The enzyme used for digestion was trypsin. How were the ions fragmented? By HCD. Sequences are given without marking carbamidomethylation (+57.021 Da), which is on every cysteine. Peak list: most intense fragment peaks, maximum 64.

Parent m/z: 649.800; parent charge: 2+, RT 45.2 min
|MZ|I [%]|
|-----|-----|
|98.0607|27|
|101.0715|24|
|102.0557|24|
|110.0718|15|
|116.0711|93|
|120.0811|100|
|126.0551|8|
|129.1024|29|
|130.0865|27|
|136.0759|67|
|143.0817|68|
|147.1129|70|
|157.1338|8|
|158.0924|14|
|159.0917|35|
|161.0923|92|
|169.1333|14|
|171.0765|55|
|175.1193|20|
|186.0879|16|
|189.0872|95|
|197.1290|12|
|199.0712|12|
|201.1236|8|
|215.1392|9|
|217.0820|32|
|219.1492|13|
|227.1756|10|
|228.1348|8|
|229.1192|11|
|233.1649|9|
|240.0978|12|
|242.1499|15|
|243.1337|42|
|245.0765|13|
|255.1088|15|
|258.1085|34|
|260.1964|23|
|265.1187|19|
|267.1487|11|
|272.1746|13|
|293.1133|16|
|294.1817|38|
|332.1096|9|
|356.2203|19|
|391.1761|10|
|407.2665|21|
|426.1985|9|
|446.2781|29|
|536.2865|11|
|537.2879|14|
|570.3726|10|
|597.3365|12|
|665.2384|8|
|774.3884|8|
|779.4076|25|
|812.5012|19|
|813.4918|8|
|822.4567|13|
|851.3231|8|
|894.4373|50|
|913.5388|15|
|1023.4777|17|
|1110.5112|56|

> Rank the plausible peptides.
1. STSEDEGFWIK - confident

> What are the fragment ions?
120.08 is immonium F, 189.09 is b2, 161.09 is a2, 147.11 is y1, 1110.51 is y9, 171.08 is b2-H2O, 894.44 is y7, 159.09 is immonium W, 258.11 is b3-H2O, 217.08 is SE internal, 129.10 is y1-H2O, 446.28 is y3, 130.09 is y1-NH3, 779.41 is y6, 102.06 is immonium E, 260.20 is y2, 1023.48 is y8, 245.08 is ED internal, 199.07 is SE-H2O internal, 391.18 is GFW internal, 332.11 is SED internal

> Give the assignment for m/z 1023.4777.
Ion: y8. m/z: 1023.4777. Corresponds to the last 8 residues (EDEGFWIK), charge 1+.

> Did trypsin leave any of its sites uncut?
It has none.

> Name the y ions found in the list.
y1, y2, y3, y6, y7, y8 and y9.

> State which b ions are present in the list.
b2.